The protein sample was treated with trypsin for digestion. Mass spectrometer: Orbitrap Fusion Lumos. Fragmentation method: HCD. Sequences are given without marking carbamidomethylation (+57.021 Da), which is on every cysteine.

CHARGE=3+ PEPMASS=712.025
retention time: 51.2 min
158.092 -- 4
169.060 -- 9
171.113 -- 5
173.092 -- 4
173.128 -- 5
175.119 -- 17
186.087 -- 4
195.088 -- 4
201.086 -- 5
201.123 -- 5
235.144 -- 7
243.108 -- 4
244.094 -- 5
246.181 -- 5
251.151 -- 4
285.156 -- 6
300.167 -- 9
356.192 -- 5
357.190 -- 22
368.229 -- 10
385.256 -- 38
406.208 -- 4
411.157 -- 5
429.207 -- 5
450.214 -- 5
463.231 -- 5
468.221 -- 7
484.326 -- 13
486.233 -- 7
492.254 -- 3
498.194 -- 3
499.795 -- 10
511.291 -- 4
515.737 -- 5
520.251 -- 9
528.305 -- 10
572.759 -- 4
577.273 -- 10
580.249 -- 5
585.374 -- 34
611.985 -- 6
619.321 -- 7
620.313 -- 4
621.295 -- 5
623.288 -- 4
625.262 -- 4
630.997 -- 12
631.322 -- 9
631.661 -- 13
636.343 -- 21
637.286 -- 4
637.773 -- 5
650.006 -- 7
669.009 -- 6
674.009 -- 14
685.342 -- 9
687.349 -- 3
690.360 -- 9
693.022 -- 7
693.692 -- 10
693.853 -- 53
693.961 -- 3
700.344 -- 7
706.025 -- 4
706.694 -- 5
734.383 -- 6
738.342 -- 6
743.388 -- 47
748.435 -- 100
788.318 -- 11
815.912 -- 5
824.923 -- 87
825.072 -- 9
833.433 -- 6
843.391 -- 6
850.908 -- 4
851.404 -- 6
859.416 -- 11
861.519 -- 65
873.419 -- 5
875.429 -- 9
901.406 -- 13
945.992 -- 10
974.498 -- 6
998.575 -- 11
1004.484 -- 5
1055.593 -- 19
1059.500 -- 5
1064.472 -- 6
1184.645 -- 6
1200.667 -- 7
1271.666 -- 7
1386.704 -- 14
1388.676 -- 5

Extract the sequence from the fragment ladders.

Neutral precursor mass: 2133.053 Da, from m/z 712.025 at charge 3+.

y ions, from the C-terminus, starting at water plus a proton (19.018):
y1 175.119: +156.101 = R
y3 385.256: +210.137 = tentatively L/I + P, order unknown
y4 484.326: +99.070 = V
y5 585.374: +101.048 = T
y6 748.435: +163.061 = Y
y7 861.519: +113.084 = L/I
y8 998.575: +137.056 = H
y9 1055.593: +57.018 = G
y10 1184.645: +129.052 = E
y11 1271.666: +87.021 = S
y12 1386.704: +115.038 = D
Last y ion to MH+: 747.36 = an unassigned stretch

The b ions, taken from the N-terminus, build up from a proton (1.007):
b 244.094: +243.087 = tentatively D + Q, or E + N, or G + W, order unknown
b 486.233: +242.139 = tentatively E + L/I, or K + N, order unknown

Given the precursor mass, the b ion at 486.233 and the y ion at 1386.704 break bonds that are 262.13 apart: tentatively V + Y, order unknown

That gives [243.087 Da][242.139 Da][262.13 Da]DSEGHLYTV[210.137 Da]R; these steps do not settle the rest. Each L may be isoleucine.

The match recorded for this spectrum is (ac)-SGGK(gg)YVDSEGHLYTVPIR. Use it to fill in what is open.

243.087 Da is (ac)-SGG, whose residues add up to 243.086.
242.139 Da is K(gg), whose residues add up to 242.138.
262.13 Da is YV, whose residues add up to 262.132.
210.137 Da is PI, whose residues add up to 210.137.
Total: 2133.049 Da calculated, 2133.053 Da from the precursor.

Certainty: almost certain
Ions assigned: 175.119 is y1, 385.256 is y3, 484.326 is y4, 585.374 is y5, 748.435 is y6, 861.519 is y7, 998.575 is y8, 499.795 is y8 2+, 1055.593 is y9, 528.305 is y9 2+, 1184.645 is y10, 1271.666 is y11, 636.343 is y11 2+, 1386.704 is y12, 693.853 is y12 2+, 743.388 is y13 2+, 824.923 is y14 2+, 945.992 is y15 2+, 630.997 is y15 3+, 974.498 is y16 2+, 650.006 is y16 3+, 669.009 is y17 3+, 244.094 is b3, 486.233 is b4, 637.286 is b11 2+, 158.092 is y1-NH3, 368.229 is y3-NH3, 685.342 is y12-NH3 2+, 734.383 is y13-H2O 2+, 815.912 is y14-H2O 2+, 169.060 is b2-H2O, 468.221 is b4-H2O, 706.025 is precursor-H2O 3+, 173.128 is TV-CO internal, 195.088 is GH internal, 201.123 is TV internal, 251.151 is HL internal, 300.167 is GK(gg) internal, 357.190 is GGK(gg) internal, 406.208 is K(gg)Y internal, 463.231 is GK(gg)Y internal, 520.251 is GGK(gg)Y internal